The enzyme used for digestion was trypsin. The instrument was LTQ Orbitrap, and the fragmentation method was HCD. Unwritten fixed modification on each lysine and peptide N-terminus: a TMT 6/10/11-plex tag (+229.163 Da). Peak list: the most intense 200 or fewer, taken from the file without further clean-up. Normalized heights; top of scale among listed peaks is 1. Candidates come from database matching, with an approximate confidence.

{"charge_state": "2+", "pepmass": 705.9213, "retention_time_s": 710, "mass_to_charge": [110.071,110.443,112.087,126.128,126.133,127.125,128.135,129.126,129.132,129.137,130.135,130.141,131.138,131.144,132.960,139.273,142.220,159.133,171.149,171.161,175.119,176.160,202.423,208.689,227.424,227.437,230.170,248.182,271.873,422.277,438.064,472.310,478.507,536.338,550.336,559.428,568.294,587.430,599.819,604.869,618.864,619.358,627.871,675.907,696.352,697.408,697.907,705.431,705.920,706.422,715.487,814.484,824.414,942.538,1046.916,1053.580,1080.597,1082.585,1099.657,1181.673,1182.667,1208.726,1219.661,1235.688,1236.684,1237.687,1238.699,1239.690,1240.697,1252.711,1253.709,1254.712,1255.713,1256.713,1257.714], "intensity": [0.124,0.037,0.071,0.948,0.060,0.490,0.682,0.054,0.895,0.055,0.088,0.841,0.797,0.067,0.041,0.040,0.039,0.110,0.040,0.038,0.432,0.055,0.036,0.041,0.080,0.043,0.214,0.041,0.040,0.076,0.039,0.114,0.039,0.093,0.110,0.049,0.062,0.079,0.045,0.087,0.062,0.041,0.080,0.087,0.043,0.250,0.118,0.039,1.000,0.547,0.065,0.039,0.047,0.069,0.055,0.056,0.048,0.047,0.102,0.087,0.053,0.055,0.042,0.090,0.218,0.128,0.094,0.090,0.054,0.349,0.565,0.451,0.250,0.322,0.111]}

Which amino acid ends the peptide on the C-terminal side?
R = arginine.

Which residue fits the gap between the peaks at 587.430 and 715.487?
Measured gap 128.057 versus residue mass 128.059: a match to glutamine (Q).

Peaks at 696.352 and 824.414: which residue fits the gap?
Measured gap 128.062 versus residue mass 128.059: a match to glutamine (Q).

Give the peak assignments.
y1 at 175.119, y4 at 568.294, y5 at 696.352, y6 at 824.414, b1 at 587.430, b2 at 715.487, b5 at 1099.657, b5 2+ at 550.336, b6 2+ at 618.864, a1 at 559.428, prec-NH3 2+ at 697.408, prec 2+ at 705.920, imm H at 110.071, imm R-NH3 at 112.087, whole tag at 230.170, reporter at 126.128, reporter at 126.133, reporter at 127.125, reporter at 128.135, reporter at 129.126, reporter at 129.132, reporter at 129.137, reporter at 130.135, reporter at 130.141, reporter at 131.138, reporter at 131.144, prec-NH3 2+ isotope at 697.907, prec 2+ isotope at 706.422

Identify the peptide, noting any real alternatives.
1) KQQQQHR: probable

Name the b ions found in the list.
b1, b2, b5 and b6.

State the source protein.
E3 ubiquitin-protein ligase RNF181 (RNF181, Q9P0P0), residues 137 to 143.

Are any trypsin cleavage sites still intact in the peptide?
1 left uncut: after K1.

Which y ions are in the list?
y1, y4, y5 and y6.